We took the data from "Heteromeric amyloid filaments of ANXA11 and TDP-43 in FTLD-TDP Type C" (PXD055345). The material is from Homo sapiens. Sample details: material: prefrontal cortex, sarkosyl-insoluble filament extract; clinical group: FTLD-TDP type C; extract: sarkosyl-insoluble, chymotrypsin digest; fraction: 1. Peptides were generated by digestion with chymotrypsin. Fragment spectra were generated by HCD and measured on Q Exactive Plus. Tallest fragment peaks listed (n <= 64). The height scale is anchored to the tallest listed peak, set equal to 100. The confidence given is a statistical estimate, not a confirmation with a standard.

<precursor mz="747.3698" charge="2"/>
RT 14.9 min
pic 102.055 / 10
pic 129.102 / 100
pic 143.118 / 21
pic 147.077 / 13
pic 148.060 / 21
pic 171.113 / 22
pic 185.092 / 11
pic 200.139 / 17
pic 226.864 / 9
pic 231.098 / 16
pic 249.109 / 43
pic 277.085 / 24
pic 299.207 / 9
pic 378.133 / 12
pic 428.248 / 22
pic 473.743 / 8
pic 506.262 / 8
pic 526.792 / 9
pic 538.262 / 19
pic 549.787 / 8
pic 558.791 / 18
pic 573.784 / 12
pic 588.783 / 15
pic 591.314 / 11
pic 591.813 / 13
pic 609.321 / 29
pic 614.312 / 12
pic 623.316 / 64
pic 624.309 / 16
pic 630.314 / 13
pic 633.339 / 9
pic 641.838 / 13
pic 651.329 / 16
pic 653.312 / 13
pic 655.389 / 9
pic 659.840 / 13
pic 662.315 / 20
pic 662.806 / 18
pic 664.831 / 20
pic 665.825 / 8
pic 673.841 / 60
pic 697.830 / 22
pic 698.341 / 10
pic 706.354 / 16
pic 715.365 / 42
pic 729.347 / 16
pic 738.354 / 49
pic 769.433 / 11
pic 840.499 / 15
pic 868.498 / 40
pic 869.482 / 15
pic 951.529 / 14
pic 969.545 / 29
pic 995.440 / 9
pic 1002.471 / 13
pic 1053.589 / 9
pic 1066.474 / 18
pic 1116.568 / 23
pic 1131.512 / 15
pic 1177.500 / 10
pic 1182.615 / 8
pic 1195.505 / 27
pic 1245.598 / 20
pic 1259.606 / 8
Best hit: VAKEARNVTM[+15.9949]ETE
Confidence: very strong, 99%
Alternative assignments: -
Modifications: oxidation on M10
Theoretical neutral mass: 1492.7192 Da
Precursor error: +3.9 ppm
Matched intensity: 61%
Cleavages seen: 12 of 12
Protein: Signal recognition particle 9 kDa protein (SRP9, P49458)
Organism: Homo sapiens
Cleavage: one end was not made by the enzyme
Stretches of unproven order: none
Annotated peaks:
| m/z | ion |
|---|---|
| 148.060 | y1 |
| 249.109 | y2 |
| 995.440 | y8 |
| 1066.474 | y9 |
| 1195.505 | y10 |
| 662.315 | y11++ |
| 697.830 | y12++ |
| 171.113 | b2 |
| 299.207 | b3 |
| 428.248 | b4 |
| 655.389 | b6 |
| 769.433 | b7 |
| 868.498 | b8 |
| 969.545 | b9 |
| 1116.568 | b10 |
| 558.791 | b10++ |
| 623.316 | b11++ |
| 673.841 | b12++ |
| 231.098 | y2-H2O |
| 1177.500 | y10-H2O |
| 630.314 | y11-CH4SO++ |
| 653.312 | y11-H2O++ |
| 951.529 | b9-H2O |
| 549.787 | b10-H2O++ |
| 614.312 | b11-H2O++ |
| 664.831 | b12-H2O++ |
| 143.118 | a2 |
| 840.499 | a8 |
| 715.365 | prec-CH4SO++ |
| 738.354 | prec-H2O++ |
| 200.139 | internal AK |
| 277.085 | internal M[+15.9949]E |
| 378.133 | internal TM[+15.9949]E |
| 102.055 | immonium E |